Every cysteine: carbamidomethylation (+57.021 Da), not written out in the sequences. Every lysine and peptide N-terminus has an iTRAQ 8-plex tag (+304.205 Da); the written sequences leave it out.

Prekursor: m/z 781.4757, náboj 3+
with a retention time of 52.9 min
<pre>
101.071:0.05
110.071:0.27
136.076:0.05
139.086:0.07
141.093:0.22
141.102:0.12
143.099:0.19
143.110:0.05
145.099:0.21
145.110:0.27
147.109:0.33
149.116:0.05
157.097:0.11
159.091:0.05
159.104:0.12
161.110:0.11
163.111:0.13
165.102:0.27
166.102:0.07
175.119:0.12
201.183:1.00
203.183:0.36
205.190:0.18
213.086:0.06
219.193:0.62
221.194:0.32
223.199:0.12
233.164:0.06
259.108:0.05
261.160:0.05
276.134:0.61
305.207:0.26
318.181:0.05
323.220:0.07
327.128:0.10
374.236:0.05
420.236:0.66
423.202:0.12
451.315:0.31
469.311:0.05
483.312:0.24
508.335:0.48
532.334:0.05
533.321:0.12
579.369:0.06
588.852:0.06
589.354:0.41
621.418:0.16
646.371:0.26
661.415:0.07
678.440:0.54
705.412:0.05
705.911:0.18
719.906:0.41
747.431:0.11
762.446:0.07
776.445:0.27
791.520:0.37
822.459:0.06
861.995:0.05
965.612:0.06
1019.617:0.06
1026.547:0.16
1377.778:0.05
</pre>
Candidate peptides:
1) DIKPDNFLIGLGK, very strong
Modifications: only the fixed ones | Monoisotopic mass: 2341.4137 Da | Mass error: -3.6 ppm | Share of listed intensity explained: 38% | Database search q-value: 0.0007 | Order taken from the database: P4-D5
Peak assignments: 451.315 y1, 508.335 y2, 621.418 y3, 678.440 y4, 791.520 y5, 420.236 b1, 533.321 b2, 965.612 b3, 483.312 b3²⁺, 589.354 b5²⁺, 646.371 b6²⁺, 719.906 b7²⁺, 776.445 b8²⁺, 661.415 y4-NH3, 327.128 internal PDN, 305.207 tag ion

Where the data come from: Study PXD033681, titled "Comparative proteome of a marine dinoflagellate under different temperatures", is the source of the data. Sample origin: Prorocentrum donghaiense. Recorded for this sample: material: cells; medium: K medium in filtered seawater (30 psu); itraq mix: 19, 22, 25 and 28 °C, two biological replicates each. The digest was prepared with trypsin. Fragmentation by HCD; spectra measured on Q Exactive.